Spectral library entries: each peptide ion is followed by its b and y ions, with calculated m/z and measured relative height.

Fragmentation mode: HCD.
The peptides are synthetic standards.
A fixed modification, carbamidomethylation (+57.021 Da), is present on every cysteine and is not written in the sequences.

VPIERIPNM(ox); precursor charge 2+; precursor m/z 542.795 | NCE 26
166.05 4 y1
197.13 7 b2
280.10 1 y2
310.21 2 b3
377.15 12 y3
444.73 2 y7^2
460.27 1 b8^2
490.23 1 y4
493.26 100 y8^2
595.36 2 b5
646.33 3 y5
708.44 8 b6
775.38 13 y6
888.46 18 y7
919.54 2 b8
985.51 7 y8

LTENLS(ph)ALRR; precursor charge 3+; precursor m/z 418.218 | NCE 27
175.12 50 y1
215.14 65 b2
258.17 12 y4^2
331.22 3 y2
341.67 5 y5^2
455.24 16 y7^2
515.34 10 y4
519.76 14 y8^2
570.28 100 y9^2
682.34 8 y5

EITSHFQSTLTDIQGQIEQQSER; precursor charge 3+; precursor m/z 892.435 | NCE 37
175.12 37 y1
243.13 13 b2
304.16 11 y2
391.19 32 y3
422.20 2 b7^2
431.21 5 b4
445.22 2 y7^2
465.72 2 b8^2
519.25 25 y4
568.27 20 b5
623.31 2 b11^2
647.31 49 y5
680.82 2 b12^2
715.34 28 b6
776.35 87 y6
801.39 2 b14^2
829.90 2 b15^2
843.40 31 b7
889.44 49 y7
930.43 16 b8
1017.50 17 y8
1031.48 15 b9
1074.52 100 y9
1144.56 6 b10
1186.57 11 b21^2
1202.58 41 y10
1245.61 3 b11
1315.66 5 y11
1360.64 24 b12
1430.69 5 y12
1473.72 5 b13
1531.73 3 y13
1601.78 1 b14

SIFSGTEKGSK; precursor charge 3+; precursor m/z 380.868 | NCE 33
147.11 18 y1
201.12 26 b2
234.14 8 y2
291.17 41 y3
325.18 6 y6^2
353.69 20 y7^2
397.21 47 y8^2
419.26 47 y4
470.74 14 y9^2
527.28 3 y10^2
548.30 25 y5
649.35 20 y6
706.37 88 y7
793.41 100 y8

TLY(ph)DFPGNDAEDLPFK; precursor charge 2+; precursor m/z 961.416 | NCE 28
147.11 4 y1
215.14 16 b2
294.18 2 y2
391.23 26 y3
458.17 17 b3
504.32 13 y4
573.20 35 b4
601.79 8 y11^2
619.34 7 y5
720.26 9 b5
748.39 2 y6
819.42 7 y7
934.45 6 y8
1048.49 1 y9
1105.52 11 y10
1202.57 100 y11
1349.64 9 y12
1464.66 9 y13
1707.69 5 y14

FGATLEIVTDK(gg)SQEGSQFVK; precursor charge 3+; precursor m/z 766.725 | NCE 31
147.11 28 y1
197.13 6 y3^2
205.10 100 b2
246.18 18 y2
261.16 8 y4^2
276.13 43 b3
377.18 17 b4
393.25 22 y3
490.27 8 b5
521.31 10 y4
608.34 10 y5
619.31 15 b6
626.32 25 y10^2
665.36 57 y6
683.83 16 y11^2
688.86 3 b12^2
732.39 13 b7
734.36 57 y12^2
783.89 51 y13^2
794.40 49 y7
840.43 33 y14^2
904.95 28 y15^2
922.46 25 y8
961.50 22 y16^2
1009.49 75 y9
1012.02 15 y17^2
1047.54 8 b10
1076.05 8 y19^2
1251.63 15 y10
1366.66 17 y11
1467.71 37 y12
1566.78 12 y13

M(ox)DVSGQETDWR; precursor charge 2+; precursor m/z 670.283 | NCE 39
175.12 19 y1
263.07 41 b2
361.20 100 y2
362.14 20 b3
476.23 3 y3
577.27 8 y4
706.32 8 y5
834.37 3 y6
891.40 18 y7
978.43 43 y8
1077.50 10 y9
1192.52 4 y10

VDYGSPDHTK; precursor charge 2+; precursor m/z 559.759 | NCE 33
215.10 54 b2
248.16 11 y2
342.67 8 y6^2
378.17 6 b3
385.22 25 y3
435.19 10 b4
452.71 33 y8^2
500.25 7 y4
510.23 13 y9^2
597.30 68 y5
684.33 27 y6
741.35 100 y7
904.42 80 y8
1019.44 48 y9